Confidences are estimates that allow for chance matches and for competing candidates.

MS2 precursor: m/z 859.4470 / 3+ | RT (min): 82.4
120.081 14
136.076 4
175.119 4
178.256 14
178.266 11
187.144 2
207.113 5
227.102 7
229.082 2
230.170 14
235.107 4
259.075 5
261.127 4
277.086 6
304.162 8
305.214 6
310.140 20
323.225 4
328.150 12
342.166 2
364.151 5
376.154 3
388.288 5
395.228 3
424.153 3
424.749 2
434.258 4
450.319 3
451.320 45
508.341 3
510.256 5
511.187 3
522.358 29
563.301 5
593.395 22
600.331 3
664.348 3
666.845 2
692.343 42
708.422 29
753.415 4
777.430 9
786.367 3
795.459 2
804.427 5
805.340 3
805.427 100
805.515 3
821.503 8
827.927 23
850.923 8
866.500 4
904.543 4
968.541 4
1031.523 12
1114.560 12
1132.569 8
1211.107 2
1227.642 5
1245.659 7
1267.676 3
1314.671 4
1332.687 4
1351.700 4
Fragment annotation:
451.320: y1 +K[TMTpro]
522.358: y2 +A
593.395: y3 +A
708.422: y4 +D
821.503: y5 +L
968.541: y6 +M[Oxidation]
434.258: b1 +[TMTpro]-E
563.301: b2 +E
692.343: b3 +E
805.427: b4 +I
1031.523: b6 +PE
1132.569: b7 +T
1245.659: b8 +I
1332.687: b9 +S
904.543: y6-64
1114.560: b7-18
1227.642: b8-18
1314.671: b9-18
664.348: a3
777.430: a4
207.113: SF-28 internal
227.102: PE internal
235.107: SF internal
259.075: EM[Oxidation]-18 internal
261.127: M[Oxidation]L internal
277.086: EM[Oxidation] internal
310.140: PET-18 internal
328.150: PET internal
364.151: SFE internal
376.154: M[Oxidation]LD internal
424.153: FEM[Oxidation] internal
511.187: SFEM[Oxidation] internal
120.081: F immonium
305.214: intact tag
Rank 1: [TMTpro]-EEEIPETISFEM[Oxidation]LDAAK[TMTpro] (secure)
Mods: a TMTpro tag on the N-terminus, oxidation on M12 and a TMTpro tag on K17; Precursor error: -1.3 ppm; Explained intensity: 74%; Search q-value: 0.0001; Organism: Mus musculus; Order taken from the database: P5-E6, F10-E11

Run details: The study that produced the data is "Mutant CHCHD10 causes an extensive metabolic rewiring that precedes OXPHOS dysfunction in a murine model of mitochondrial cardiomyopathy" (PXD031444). Sample organism: Mus musculus. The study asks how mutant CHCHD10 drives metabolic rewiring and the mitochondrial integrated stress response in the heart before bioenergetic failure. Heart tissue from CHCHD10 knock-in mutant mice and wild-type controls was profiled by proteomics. Recorded for this sample: material: heart. Peptides were produced with trypsin as the protease. Peptides were fragmented with HCD and the spectra were recorded on Orbitrap Fusion Lumos.